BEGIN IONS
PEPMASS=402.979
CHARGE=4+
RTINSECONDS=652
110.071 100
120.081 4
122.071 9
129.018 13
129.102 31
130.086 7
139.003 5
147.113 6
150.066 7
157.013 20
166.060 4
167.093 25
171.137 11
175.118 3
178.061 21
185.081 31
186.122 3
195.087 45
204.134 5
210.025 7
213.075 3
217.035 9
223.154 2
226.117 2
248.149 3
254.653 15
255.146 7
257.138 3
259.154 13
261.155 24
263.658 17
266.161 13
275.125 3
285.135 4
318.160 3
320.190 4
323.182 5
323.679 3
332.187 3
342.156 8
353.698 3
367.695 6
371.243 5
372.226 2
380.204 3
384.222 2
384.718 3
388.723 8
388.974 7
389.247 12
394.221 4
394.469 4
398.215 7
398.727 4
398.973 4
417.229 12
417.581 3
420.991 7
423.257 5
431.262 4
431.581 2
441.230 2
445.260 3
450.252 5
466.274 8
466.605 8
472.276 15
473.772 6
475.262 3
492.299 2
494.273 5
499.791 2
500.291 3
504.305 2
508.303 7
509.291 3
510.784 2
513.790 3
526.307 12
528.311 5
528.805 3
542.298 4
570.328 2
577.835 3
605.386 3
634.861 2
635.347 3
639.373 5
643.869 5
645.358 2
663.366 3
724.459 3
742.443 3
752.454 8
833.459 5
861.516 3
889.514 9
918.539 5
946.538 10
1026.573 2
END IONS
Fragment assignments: 110.071 (H immonium) | 120.081 (F immonium) | 129.102 (y1-H2O) | 130.086 (y1-NH3) | 147.113 (y1) | 167.093 (a2) | 186.122 (y2-H2O) | 195.087 (b2) | 204.134 (y2) | 255.146 (y5-NH3(2+)) | 257.138 (internal HF-CO) | 261.155 (y3) | 263.658 (y5(2+)) | 266.161 (internal HK) | 275.125 (internal HH) | 285.135 (internal HF) | 318.160 (b5(2+)) | 323.182 (internal HKG) | 332.187 (y6(2+)) | 342.156 (b3) | 367.695 (b6(2+)) | 372.226 (y4-NH3) | 380.204 (internal HKGG) | 388.723 (y13(4+)) | 388.974 (y13(4+)+i) | 389.247 (y4) | 398.727 (p-NH3(4+)) | 417.229 (b7(2+)) | 423.257 (y11(3+)) | 450.252 (b11(3+)) | 472.276 (y12(3+)) | 473.772 (b8(2+)) | 526.307 (y5) | 542.298 (b9(2+)) | 663.366 (y6) | 833.459 (b7) | 918.539 (a8) | 946.538 (b8)
Peptide: GHFHRVVIHHKGGK
Chance of being right: 99%
Formula: C73H113N27O15 | Cleavages seen: 12 of 13 | Source protein: Semenogelin-1 (SEMG1, P04279) | Location: 121-134 | Measured neutral mass: 1607.887 Da | Order taken from the database: H4-R5

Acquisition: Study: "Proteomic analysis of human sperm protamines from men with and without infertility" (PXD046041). In terms of species, the sample is from Homo sapiens. The digestion used trypsin. These spectra were measured on Orbitrap Fusion Lumos.